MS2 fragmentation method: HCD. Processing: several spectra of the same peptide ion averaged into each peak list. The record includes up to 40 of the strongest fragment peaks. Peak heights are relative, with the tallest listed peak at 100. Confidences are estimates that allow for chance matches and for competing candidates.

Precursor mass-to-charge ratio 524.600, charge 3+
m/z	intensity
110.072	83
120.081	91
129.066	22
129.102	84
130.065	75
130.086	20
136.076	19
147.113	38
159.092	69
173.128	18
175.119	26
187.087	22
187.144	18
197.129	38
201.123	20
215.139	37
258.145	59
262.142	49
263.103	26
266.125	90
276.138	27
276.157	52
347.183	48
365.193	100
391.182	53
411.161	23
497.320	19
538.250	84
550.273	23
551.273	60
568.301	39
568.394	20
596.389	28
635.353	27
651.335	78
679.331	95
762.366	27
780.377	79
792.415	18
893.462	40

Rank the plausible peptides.
HQVWQIEIFDEK (confidence 99%)

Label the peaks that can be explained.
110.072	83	immonium H
120.081	91	immonium F
129.066	22	?
129.102	84	y1-H2O
130.065	75	?
130.086	20	y1-NH3
136.076	19	?
147.113	38	y1
159.092	69	immonium W
173.128	18	?
175.119	26	?
187.087	22	y3-H2O 2+
187.144	18	?
197.129	38	?
201.123	20	?
215.139	37	?
258.145	59	y2-H2O
262.142	49	?
263.103	26	internal FD
266.125	90	b2
276.138	27	b4 2+
276.157	52	y2
347.183	48	b3-H2O
365.193	100	b3
391.182	53	y3
411.161	23	?
497.320	19	?
538.250	84	y4
550.273	23	?
551.273	60	b4
568.301	39	?
568.394	20	?
596.389	28	?
635.353	27	?
651.335	78	y5
679.331	95	b5
762.366	27	y6-H2O
780.377	79	y6
792.415	18	b6
893.462	40	y7

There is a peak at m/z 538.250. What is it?
m/z 538.250 represents y4, namely the last 4 residues (FDEK), charge 1+.

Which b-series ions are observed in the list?
b2, b3, b4, b5 and b6.

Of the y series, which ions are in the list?
y1, y2, y3, y4, y5, y6 and y7.

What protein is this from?
1,4-dihydroxy-2-naphthoyl-CoA hydrolase (menI, P77781), residues 111 to 122.